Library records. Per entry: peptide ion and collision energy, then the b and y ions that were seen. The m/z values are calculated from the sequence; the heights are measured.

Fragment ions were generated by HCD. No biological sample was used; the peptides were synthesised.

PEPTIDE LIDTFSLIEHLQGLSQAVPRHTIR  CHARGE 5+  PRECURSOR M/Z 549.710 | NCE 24
175.119=2 y1,
227.175=35 b2,
342.202=9 b3,
359.881=2 y9(3+),
388.891=15 y10(3+),
390.235=13 y6(2+),
439.770=9 y7(2+),
443.250=14 b4,
475.288=30 y8(2+),
488.279=1 y13(3+),
526.310=1 y4,
539.317=27 y9(2+),
571.660=11 y15(3+),
582.833=52 y10(2+),
585.314=2 b10(2+),
590.318=10 b5,
614.675=34 y16(3+),
639.375=2 y11(2+),
652.369=100 y17(3+),
667.886=15 y12(2+),
677.350=11 b6,
690.064=52 y18(3+),
705.885=3 b12(2+),
719.075=96 y19(3+),
731.916=10 y13(2+),
734.396=20 b13(2+),
768.097=57 y20(3+),
788.458=6 y14(2+),
790.435=3 b7,
790.938=3 b14(2+),
801.780=5 y21(3+),
921.508=2 y16(2+),
934.002=1 b17(2+)

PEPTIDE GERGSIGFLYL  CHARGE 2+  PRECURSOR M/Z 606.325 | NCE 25
132.102=4 y1,
295.165=50 y2,
402.704=6 b8(2+),
408.249=3 y3,
459.246=19 b9(2+),
487.226=1 b5,
540.777=11 b10(2+),
600.310=5 b6,
657.331=4 b7,
804.400=30 b8,
917.484=100 b9,
1080.547=11 b10

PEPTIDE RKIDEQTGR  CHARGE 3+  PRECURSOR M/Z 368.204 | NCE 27
175.119=33 y1,
232.140=35 y2,
257.161=50 b4(2+),
285.203=6 b2,
333.188=100 y3,
398.287=11 b3,
461.247=38 y4,
513.314=28 b4,
590.289=26 y5,
642.357=16 b5,
705.316=10 y6

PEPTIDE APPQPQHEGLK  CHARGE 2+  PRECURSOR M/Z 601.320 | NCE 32
147.113=5 y1,
169.097=39 b2,
266.150=5 b3,
317.218=5 y3,
394.208=12 b4,
446.261=4 y4,
517.275=19 y9(2+),
565.801=100 y10(2+),
583.320=6 y5,
808.431=65 y7,
936.490=4 y8,
1033.542=92 y9

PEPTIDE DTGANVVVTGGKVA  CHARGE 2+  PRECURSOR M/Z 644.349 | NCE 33
189.123=26 y2,
217.082=51 b2,
274.103=55 b3,
317.218=23 y3,
345.140=48 b4,
374.240=20 y4,
431.261=57 y5,
459.183=43 b5,
532.309=100 y6,
558.252=70 b6,
631.377=83 y7,
657.320=20 b7,
730.446=94 y8,
756.389=6 b8,
829.514=22 y9,
857.436=1 b9,
943.557=29 y10,
1014.594=6 y11,
1071.616=19 y12

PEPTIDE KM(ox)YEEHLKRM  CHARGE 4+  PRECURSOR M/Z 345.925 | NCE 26
276.138=36 b2,
306.159=21 y2,
342.702=74 y5(2+),
369.187=23 y8(3+),
407.224=100 y6(2+),
434.254=49 y3,
439.201=28 b3,
471.745=77 y7(2+),
547.338=46 y4,
553.277=72 y8(2+)

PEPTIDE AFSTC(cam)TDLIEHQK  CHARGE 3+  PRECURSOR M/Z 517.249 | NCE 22
219.113=11 b2,
306.145=1 b3,
492.261=1 y8(2+),
541.273=3 y4,
572.277=5 y9(2+),
622.801=8 y10(2+),
654.357=2 y5,
666.317=100 y11(2+),
739.851=7 y12(2+),
882.468=1 y7,
983.516=1 y8

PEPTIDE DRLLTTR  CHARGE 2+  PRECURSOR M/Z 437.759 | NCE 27
175.119=12 y1,
272.135=4 b2,
300.179=2 b5(2+),
377.214=10 y3,
380.245=100 y6(2+),
385.219=1 b3,
490.298=9 y4,
498.303=15 b4,
599.351=24 b5,
603.382=14 y5,
700.399=22 b6

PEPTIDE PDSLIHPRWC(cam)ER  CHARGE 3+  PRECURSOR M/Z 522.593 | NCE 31
175.119=9 y1,
213.087=14 b2,
300.119=7 b3,
413.203=3 b4,
452.216=14 y6(2+),
520.746=20 y7(2+),
577.288=25 y8(2+),
633.830=13 y9(2+),
650.271=2 y4,
663.346=1 b6,
677.346=84 y10(2+),
734.859=100 y11(2+)

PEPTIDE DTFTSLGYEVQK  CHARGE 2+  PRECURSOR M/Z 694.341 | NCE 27
147.113=23 y1,
217.082=21 b2,
275.171=16 y2,
364.150=10 b3,
374.240=14 y3,
465.198=14 b4,
503.282=16 y4,
552.230=3 b5,
586.303=6 y10(2+),
665.314=3 b6,
666.346=15 y5,
722.336=3 b7,
723.367=100 y6,
836.451=38 y7,
923.483=59 y8,
1014.441=2 b9,
1024.531=51 y9,
1171.599=13 y10

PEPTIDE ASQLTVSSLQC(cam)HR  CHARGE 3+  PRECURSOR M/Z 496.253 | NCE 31
159.076=24 b2,
175.119=29 y1,
287.135=17 b3,
300.637=4 y4(2+),
312.178=13 y2,
357.179=14 y5(2+),
400.219=4 b4,
400.695=11 y6(2+),
444.211=66 y7(2+),
472.209=32 y3,
493.745=38 y8(2+),
501.267=2 b5,
544.269=49 y9(2+),
600.267=50 y4,
600.811=40 y10(2+),
656.819=18 b12(2+),
664.841=5 y11(2+),
713.351=24 y5,
774.399=5 b8,
800.383=32 y6,
887.415=100 y7,
986.484=19 y8,
1087.531=19 y9

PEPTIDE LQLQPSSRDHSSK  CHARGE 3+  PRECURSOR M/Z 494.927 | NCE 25
242.150=32 b2,
355.234=3 b3,
458.236=3 y4,
500.744=28 y9(2+),
564.773=10 y10(2+),
621.315=100 y11(2+),
685.345=20 y12(2+),
1000.481=6 y9